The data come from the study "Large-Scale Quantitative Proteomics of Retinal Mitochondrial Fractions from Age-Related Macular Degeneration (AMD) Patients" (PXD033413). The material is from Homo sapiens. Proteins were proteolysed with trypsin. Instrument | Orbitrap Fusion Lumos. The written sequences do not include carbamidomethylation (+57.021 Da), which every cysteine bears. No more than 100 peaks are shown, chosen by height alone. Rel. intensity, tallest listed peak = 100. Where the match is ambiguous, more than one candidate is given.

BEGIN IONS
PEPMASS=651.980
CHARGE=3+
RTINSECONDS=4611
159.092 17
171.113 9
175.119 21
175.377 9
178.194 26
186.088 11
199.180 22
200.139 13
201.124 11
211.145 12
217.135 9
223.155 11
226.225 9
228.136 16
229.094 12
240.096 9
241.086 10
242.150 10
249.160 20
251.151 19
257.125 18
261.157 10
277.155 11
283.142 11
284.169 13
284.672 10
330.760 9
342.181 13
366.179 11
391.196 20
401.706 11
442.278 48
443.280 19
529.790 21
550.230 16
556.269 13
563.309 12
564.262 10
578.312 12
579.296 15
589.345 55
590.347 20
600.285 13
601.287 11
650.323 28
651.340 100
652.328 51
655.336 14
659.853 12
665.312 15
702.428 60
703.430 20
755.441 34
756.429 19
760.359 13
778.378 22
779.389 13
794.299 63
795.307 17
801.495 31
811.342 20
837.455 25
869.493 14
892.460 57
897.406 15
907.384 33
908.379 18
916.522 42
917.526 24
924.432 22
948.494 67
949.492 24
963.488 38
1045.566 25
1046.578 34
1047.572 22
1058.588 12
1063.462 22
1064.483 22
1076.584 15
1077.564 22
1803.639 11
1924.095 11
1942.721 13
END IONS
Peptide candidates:
1. HGEPEEDIVGLQAFQER, almost certain
Modified residues: none
Molecular formula: C84H128N24O30
Calculated monoisotopic mass: 1952.9228 Da
Share of listed intensity explained: 20%
Bonds covered: 9 of 16
Fragment annotation: {"175.12": "y1", "550.23": "b5", "579.30": "y4", "650.32": "y5", "760.36": "y6-H2O", "778.38": "y6", "794.30": "b7", "795.31": "b7 iso1", "907.38": "b8", "908.38": "b8 iso1", "948.49": "y8", "949.49": "y8 iso1", "1063.46": "b10"}
Probably mixed in: AGQEDVLFPVAR/2 at m/z 651.34, with b3 257.13, y4 442.28, y5 589.35, y6 702.43, y9 1045.57